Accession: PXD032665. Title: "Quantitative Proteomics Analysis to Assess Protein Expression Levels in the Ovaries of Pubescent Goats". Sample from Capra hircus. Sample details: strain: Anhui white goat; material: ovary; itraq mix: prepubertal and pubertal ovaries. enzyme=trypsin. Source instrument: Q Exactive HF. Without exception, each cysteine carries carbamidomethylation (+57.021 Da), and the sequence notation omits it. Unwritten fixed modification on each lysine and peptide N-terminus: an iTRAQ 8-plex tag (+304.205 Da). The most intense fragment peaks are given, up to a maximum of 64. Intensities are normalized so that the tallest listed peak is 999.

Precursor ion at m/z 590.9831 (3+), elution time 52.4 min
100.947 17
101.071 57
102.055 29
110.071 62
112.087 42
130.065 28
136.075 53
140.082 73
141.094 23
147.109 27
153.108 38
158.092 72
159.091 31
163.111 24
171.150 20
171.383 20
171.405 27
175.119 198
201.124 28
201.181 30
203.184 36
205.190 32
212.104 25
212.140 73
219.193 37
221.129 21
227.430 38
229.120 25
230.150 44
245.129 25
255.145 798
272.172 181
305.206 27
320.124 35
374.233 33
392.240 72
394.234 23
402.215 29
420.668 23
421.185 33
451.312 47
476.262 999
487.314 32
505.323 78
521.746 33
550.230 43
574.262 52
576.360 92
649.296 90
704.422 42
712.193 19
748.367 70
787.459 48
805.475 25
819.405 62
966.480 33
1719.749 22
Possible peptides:
#1 SLAQTFAVVEMDR (0.99)
Chemical formula: C70[13C]7H127N20[15N]O24S
Theoretical neutral mass: 1769.9289 Da
Matched intensity: 26%
Cleavages seen: 11 of 12
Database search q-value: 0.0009
Precursor neutral mass: 1769.927 Da
Ions assigned:
100.947 17 none
101.071 57 immonium Q
102.055 29 immonium E
110.071 62 none
112.087 42 immonium R-NH3
130.065 28 none
136.075 53 none
140.082 73 none
141.094 23 none
147.109 27 none
153.108 38 none
158.092 72 y1-NH3
159.091 31 none
163.111 24 none
171.150 20 none
171.383 20 none
171.405 27 none
175.119 198 y1
201.124 28 none
201.181 30 none
203.184 36 none
205.190 32 none
212.104 25 none
212.140 73 none
219.193 37 none
221.129 21 none
227.430 38 none
229.120 25 none
230.150 44 none
245.129 25 none
255.145 798 none
272.172 181 none
305.206 27 none
320.124 35 none
374.233 33 none
392.240 72 b1
394.234 23 none
402.215 29 none
420.668 23 none
421.185 33 y3
451.312 47 none
476.262 999 none
487.314 32 b2-H2O
505.323 78 b2
521.746 33 none
550.230 43 y4
574.262 52 none
576.360 92 b3
649.296 90 y5
704.422 42 b4
712.193 19 none
748.367 70 y6
787.459 48 b5-H2O
805.475 25 b5
819.405 62 y7
966.480 33 y8
1719.749 22 none